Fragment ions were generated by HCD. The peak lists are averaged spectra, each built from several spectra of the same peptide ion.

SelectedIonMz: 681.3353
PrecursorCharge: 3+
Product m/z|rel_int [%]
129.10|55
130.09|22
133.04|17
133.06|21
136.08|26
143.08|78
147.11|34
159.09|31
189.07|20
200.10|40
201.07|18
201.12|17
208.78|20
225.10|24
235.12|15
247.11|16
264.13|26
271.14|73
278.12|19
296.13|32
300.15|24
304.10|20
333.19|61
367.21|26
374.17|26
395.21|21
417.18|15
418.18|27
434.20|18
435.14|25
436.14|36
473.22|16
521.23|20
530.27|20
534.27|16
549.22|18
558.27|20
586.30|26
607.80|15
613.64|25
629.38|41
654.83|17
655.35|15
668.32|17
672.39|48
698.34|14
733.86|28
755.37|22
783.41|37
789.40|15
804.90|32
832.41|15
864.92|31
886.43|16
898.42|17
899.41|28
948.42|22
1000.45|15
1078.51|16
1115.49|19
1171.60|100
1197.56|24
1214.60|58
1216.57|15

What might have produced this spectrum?
AAQYVAS[Carbamyl]HPGEVC[Carbamidomethyl]PAKWK
Conf.: 0.99

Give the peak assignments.
y10+ = 1171.60; b2+ = 143.08; b3+ = 271.14; y2+ = 333.19; y1-H2O+ = 129.10; y5+ = 629.38; y1+ = 147.11; y14++ = 804.90; imm(W) = 159.09; y10++ = 586.30; imm(Y) = 136.08; y13++ = 755.37; y1-NH3+ = 130.09; y6++ = 395.21; b4+ = 434.20; imm(C(cam)) = 133.04; y11++ = 654.83; y15++ = 886.43; y6+ = 789.40; b4-NH3+ = 417.18

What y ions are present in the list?
y1, y2, y5, y6, y10, y11, y13, y14 and y15.

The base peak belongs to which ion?
At m/z 1171.60 the ion is y10+, which denotes the last 10 residues (PGEVCPAKWK), charge 1+.